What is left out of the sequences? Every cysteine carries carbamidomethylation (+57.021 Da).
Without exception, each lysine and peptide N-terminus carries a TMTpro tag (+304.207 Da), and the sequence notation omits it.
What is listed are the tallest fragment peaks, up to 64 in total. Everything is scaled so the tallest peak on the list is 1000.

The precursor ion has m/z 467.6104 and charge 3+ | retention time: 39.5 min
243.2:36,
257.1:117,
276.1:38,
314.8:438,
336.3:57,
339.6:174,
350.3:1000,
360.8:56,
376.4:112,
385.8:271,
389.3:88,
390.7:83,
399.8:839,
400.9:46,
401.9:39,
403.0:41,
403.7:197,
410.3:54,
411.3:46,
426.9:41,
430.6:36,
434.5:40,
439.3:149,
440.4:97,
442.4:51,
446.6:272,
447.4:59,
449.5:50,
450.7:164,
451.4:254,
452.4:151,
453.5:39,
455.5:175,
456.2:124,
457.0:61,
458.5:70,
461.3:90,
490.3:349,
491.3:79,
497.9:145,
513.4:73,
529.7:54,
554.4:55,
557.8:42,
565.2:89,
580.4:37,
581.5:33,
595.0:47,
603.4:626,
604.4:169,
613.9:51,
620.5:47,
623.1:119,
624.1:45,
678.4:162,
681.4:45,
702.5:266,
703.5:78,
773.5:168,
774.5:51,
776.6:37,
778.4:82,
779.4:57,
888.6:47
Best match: AHDAVLTLTR
ID confidence: confident, 99%
Mods: only the fixed ones
Monoisotopic mass: 1399.8108 Da
Bond coverage: 9 of 9
Species: Homo sapiens
Order taken from the database: none
Annotation: [(257.1, "b2²⁺"), (276.1, "y2"), (314.8, "b3²⁺"), (350.3, "b4²⁺"), (376.4, "b1"), (389.3, "y3"), (390.7, "b5-H2O²⁺"), (399.8, "b5²⁺"), (456.2, "b6²⁺"), (490.3, "y4"), (491.3, "y4 isotope"), (497.9, "b7-H2O²⁺"), (603.4, "y5"), (604.4, "y5 isotope"), (613.9, "b9²⁺"), (681.4, "b4-H2O"), (702.5, "y6"), (703.5, "y6 isotope"), (773.5, "y7"), (774.5, "y7 isotope"), (888.6, "y8")]

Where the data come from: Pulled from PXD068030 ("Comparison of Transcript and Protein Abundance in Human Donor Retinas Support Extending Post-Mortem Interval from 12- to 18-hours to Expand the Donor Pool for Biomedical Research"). Species: Homo sapiens. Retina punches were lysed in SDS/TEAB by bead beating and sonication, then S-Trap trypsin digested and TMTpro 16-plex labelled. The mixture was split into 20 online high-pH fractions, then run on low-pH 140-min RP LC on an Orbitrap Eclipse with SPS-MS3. Recorded for this sample: material: retina (macular punch inferior to fovea); mixed in multiplex: post-mortem interval 12 h and 18 h, 7 donors; fraction: high pH fraction 26% acetonitrile. Protein digestion was performed with trypsin. The spectra come from Orbitrap Eclipse, and fragmentation was by CID. Low-resolution MS/MS; allow 0.5 m/z on fragment masses.